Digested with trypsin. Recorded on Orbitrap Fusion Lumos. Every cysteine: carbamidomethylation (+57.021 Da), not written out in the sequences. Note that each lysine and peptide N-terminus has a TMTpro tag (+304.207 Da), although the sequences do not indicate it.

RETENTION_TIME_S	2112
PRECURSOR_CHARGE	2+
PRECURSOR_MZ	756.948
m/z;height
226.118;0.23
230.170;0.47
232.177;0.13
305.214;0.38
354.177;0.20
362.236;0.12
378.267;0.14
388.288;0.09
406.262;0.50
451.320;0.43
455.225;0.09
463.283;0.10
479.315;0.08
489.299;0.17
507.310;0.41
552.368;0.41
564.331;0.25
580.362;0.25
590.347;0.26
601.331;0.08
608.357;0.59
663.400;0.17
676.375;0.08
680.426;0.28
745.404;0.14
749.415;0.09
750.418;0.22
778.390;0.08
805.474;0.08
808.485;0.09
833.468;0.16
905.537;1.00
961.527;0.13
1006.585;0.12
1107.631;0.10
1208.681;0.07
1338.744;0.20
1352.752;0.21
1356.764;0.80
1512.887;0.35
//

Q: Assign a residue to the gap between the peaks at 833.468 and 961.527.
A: Gap 128.059: glutamine (Q), residue mass 128.059.

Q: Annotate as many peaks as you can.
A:
* 905.537 = y(5)
* 608.357 = b(3)
* 406.262 = b(1)
* 451.320 = y(1)
* 507.310 = b(2)
* 552.368 = y(2)
* 305.214 = intact tag
* 1512.887 = precursor
* 680.426 = y(3)
* 590.347 = b(3)-H2O
* 580.362 = a(3)
* 226.118 = int(PQ)
* 354.177 = int(PQQ)
* 489.299 = b(2)-H2O
* 663.400 = y(3)-NH3
* 833.468 = b(5)
* 378.267 = a(1)
* 961.527 = b(6)
* 1006.585 = y(6)
* 1107.631 = y(7)
* 455.225 = int(TPQQ)
* 808.485 = y(4)
* 479.315 = a(2)
* 805.474 = a(5)

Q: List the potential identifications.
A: TTTPQQTK - 99%

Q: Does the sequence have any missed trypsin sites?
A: The peptide contains none.